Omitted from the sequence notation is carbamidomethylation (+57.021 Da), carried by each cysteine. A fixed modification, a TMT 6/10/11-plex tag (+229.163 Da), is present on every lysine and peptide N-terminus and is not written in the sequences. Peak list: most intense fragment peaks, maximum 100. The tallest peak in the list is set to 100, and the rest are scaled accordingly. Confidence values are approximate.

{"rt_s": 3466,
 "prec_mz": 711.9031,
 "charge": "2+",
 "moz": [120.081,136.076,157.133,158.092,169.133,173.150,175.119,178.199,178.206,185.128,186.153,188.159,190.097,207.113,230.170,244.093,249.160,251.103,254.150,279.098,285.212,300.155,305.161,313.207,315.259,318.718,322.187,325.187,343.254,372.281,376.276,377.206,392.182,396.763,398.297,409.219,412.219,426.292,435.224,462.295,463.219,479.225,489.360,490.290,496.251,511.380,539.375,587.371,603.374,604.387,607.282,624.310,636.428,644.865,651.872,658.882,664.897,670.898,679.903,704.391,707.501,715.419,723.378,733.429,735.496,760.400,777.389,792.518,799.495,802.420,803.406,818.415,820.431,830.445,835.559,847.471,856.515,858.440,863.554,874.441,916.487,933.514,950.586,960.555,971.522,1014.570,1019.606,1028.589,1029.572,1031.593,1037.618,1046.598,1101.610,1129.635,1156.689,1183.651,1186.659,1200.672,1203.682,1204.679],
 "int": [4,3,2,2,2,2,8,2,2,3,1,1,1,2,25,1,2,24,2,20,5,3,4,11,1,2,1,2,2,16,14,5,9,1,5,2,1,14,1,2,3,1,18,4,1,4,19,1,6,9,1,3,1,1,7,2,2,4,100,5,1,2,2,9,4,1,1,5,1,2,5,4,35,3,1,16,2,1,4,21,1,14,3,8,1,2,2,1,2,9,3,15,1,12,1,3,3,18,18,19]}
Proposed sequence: M[Oxidation]ILPVGASSFR
Assignment confidence: 99%
Lower-ranked matches: -
Mods: oxidation on M1
Molecular formula: C61[13C]4H108N15[15N]O17S
Calculated mass: 1421.7904 Da
Share of listed intensity explained: 46%
Bonds covered: 10 of 10
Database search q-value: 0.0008
Order not shown by the fragments: none
Identified fragments: 679.903 (p-CH4SO++), 820.431 (y8), 230.170 (cleaved tag), 539.375 (b3-CH4SO), 1046.598 (y10), 933.514 (y9), 426.292 (b2-CH4SO), 175.119 (y1), 603.374 (b3), 377.206 (b1), 803.406 (y8-NH3), 792.518 (b6-CH4SO), 490.290 (b2), 735.496 (b5-CH4SO), 305.161 (y2-NH3), 863.554 (b7-CH4SO), 120.081 (imm F), 950.586 (b8-CH4SO), 624.310 (y6), 1037.618 (b9-CH4SO), 158.092 (y1-NH3), 1029.572 (y10-NH3), 802.420 (y8-H2O), 856.515 (b6), 723.378 (y7), 462.295 (a2), 409.219 (y3), 322.187 (y2), 479.225 (y4-NH3), 636.428 (b4-CH4SO), 916.487 (y9-NH3), 1028.589 (y10-H2O), 799.495 (b5), 496.251 (y4), 607.282 (y6-NH3), 1101.610 (b9)

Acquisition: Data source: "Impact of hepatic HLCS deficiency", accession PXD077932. The sample comes from Mus musculus. Sample conditions: run type: fraction series; material: liver; genotype: Hlcs floxed; time: 24 h fasted; tmt mix: eGFP-injected control and iCre-injected Hlcs liver knockout; fraction: 12. Protein digestion was performed with trypsin. Spectra from Orbitrap Fusion Lumos, fragmentation method HCD.